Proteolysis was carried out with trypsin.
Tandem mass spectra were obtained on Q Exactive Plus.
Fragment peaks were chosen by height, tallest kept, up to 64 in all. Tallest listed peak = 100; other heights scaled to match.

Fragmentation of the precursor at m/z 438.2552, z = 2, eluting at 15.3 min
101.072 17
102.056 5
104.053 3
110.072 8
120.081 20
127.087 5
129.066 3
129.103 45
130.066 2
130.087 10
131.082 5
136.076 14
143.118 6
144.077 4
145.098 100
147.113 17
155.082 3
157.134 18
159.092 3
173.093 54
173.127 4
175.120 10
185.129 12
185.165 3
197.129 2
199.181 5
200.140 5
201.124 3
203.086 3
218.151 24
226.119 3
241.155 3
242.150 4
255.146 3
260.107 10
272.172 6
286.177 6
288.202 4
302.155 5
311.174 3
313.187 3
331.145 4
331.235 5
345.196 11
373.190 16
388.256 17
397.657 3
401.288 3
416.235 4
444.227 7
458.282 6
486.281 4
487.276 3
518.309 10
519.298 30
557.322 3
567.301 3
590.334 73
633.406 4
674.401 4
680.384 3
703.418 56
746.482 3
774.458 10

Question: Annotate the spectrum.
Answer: 104.053: immonium M, 129.103: y1-H2O, 130.087: y1-NH3, 145.098: a2, 147.113: y1, 155.082: b2-H2O, 157.134: internal AI-CO, 173.093: b2, 185.129: internal AI, 200.140: y2-H2O, 201.124: y2-NH3, 203.086: internal AM, 218.151: y2, 242.150: internal GIA, 260.107: internal AMG, 286.177: b3, 302.155: internal MGI, 331.235: y3, 373.190: internal IAMG, 388.256: y4, 519.298: y5, 590.334: y6, 703.418: y7, 774.458: y8

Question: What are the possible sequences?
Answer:
1. TAIAMGIAK (confidence 0.99)

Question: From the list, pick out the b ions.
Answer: b2 and b3.

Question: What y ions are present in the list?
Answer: y1, y2, y3, y4, y5, y6, y7 and y8.

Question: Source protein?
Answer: RuvB-like helicase (PF3D7_1362200, Q8ID85), residues 77 to 85; the same sequence is also encoded elsewhere (other genes: 1).